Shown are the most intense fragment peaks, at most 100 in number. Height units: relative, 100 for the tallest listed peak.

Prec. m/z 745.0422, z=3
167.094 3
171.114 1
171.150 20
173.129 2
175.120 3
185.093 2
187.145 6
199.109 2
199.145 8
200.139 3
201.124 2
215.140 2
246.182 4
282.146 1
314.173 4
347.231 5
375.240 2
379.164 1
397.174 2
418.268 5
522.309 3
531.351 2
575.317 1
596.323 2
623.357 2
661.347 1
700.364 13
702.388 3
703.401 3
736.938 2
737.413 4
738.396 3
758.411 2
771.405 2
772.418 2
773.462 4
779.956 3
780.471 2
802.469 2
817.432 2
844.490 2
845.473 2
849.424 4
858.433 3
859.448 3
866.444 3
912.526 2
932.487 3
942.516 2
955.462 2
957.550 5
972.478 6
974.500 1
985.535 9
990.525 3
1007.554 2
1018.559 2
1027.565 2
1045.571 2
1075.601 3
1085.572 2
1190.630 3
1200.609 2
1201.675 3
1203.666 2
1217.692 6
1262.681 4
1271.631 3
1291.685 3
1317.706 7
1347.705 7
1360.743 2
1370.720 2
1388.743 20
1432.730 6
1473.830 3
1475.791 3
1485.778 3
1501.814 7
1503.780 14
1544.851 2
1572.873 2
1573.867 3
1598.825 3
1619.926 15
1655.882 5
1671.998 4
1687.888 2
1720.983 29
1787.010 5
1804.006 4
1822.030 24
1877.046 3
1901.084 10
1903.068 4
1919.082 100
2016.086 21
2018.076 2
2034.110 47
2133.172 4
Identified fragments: 175.120 = y1 +R | 700.364 = y6 | 771.405 = y7 +A | 858.433 = y8 +S | 972.478 = y9 +N | 1085.572 = y10 +I | 1200.609 = y11 +D | 1271.631 = y12 +A | 849.424 = b8 | 955.462 = y9-NH3 | 200.139 = a2
Peptide call: NISQTSAFIADINSAPAEIDR, very likely, 90%
Chemical formula: C95H153N27O35 | Calculated monoisotopic mass: 2232.1022 Da | Bonds covered: 9 of 20 | Species: Candida albicans | Order not fixed by the main ion series: N1-F8, P16-D20
Probable co-eluting peptide: VVDPTTFVRPIYAGNALATVK, 3+, precursor 744.75. Ions: 199.145 = b2 | 246.182 = y2 | 314.173 = b3 | 347.231 = y3 | 418.268 = y4 | 531.351 = y5 | 773.462 = y8 | 844.490 = y9 | 1007.554 = y10 | 1217.692 = y12 | 1720.983 = y16 | 1822.030 = y17 | 1919.082 = y18 | 2034.110 = y19 | 2133.172 = y20

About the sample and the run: Sample: Candida albicans. Experimental condition: strain: T0; genotype: wild type; material: cells; medium: YPD; time: exponential phase (OD 1.0-1.5). Enzymatic digestion was performed using trypsin. These spectra were measured on Q Exactive.